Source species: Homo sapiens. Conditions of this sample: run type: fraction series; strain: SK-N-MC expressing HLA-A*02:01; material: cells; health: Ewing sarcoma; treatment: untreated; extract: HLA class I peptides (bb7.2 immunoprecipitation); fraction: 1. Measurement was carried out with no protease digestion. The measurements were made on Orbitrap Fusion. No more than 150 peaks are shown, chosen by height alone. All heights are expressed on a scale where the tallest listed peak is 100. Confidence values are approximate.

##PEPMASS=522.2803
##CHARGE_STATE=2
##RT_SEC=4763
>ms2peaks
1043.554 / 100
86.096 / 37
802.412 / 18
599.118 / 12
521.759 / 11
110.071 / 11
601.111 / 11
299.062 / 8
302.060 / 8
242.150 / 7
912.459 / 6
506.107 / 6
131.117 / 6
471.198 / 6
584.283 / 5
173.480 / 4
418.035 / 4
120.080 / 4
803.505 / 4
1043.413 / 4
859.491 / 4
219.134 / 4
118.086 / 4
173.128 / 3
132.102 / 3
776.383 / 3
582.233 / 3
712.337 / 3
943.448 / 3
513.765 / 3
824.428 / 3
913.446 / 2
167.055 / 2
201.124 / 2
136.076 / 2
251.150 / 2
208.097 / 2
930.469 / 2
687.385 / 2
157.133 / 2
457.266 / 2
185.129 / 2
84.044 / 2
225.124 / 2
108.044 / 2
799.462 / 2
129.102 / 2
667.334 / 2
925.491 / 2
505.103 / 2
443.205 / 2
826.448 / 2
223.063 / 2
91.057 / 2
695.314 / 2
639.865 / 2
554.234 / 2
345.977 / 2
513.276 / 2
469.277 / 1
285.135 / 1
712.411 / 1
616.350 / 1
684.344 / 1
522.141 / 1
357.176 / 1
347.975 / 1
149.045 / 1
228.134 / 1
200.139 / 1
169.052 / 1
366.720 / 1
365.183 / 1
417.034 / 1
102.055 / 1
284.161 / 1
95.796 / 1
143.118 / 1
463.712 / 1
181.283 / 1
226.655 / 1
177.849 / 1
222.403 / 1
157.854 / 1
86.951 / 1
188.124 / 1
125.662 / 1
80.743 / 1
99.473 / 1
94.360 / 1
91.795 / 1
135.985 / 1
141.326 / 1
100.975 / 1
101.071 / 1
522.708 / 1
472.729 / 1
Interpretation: LQDAFHISL
Estimated probability: 99%
Modifications: none | Molecular formula: C48H74N12O14 | Monoisotopic mass: 1042.5447 Da | Precursor error: +1.2 ppm | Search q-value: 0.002 | Protein: Leucine repeat adapter protein 25 (FAM89B, Q8N5H3) | Residues the ladder does not order: none
Peak annotations: 84.044 -> immonium Q-NH3, 86.096 -> immonium L/I, 101.071 -> immonium Q, 110.071 -> immonium H, 120.080 -> immonium F, 132.102 -> y1, 201.124 -> y2-H2O, 219.134 -> y2, 225.124 -> b2-NH3, 242.150 -> b2, 357.176 -> b3, 469.277 -> y4, 471.198 -> DAFH internal, 513.276 -> prec-H2O++, 513.765 -> prec-NH3++, 616.350 -> y5, 684.344 -> a6, 687.385 -> y6, 695.314 -> b6-NH3, 712.337 -> b6, 802.412 -> y7, 912.459 -> b8, 913.446 -> y8-NH3, 930.469 -> y8, 1043.554 -> prec